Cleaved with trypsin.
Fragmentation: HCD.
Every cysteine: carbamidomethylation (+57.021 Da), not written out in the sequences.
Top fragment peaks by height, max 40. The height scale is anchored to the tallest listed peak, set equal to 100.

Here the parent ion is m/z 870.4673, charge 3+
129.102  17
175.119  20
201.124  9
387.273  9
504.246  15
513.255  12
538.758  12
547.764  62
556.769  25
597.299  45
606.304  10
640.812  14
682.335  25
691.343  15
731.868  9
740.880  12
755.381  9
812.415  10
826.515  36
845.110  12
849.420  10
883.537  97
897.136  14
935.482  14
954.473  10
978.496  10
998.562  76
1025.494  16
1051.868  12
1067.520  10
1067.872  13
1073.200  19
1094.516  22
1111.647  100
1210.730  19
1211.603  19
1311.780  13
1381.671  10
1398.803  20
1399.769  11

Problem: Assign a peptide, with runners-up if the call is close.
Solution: EQARSPPTSASVSTVIDGPTQILVR - 99%

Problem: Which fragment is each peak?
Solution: 175.119 = y1; 387.273 = y3; 826.515 = y7; 883.537 = y8; 998.562 = y9; 1111.647 = y10; 1210.730 = y11; 1311.780 = y12; 1398.803 = y13; 954.473 = b9; 1025.494 = b10; 513.255 = b10 2+; 556.769 = b11 2+; 1211.603 = b12; 606.304 = b12 2+; 849.420 = b8-H2O; 504.246 = b10-H2O 2+; 1094.516 = b11-H2O; 547.764 = b11-H2O 2+; 597.299 = b12-H2O 2+; 640.812 = b13-H2O 2+; 1381.671 = b14-H2O; 691.343 = b14-H2O 2+; 740.880 = b15-H2O 2+; 201.124 = internal TV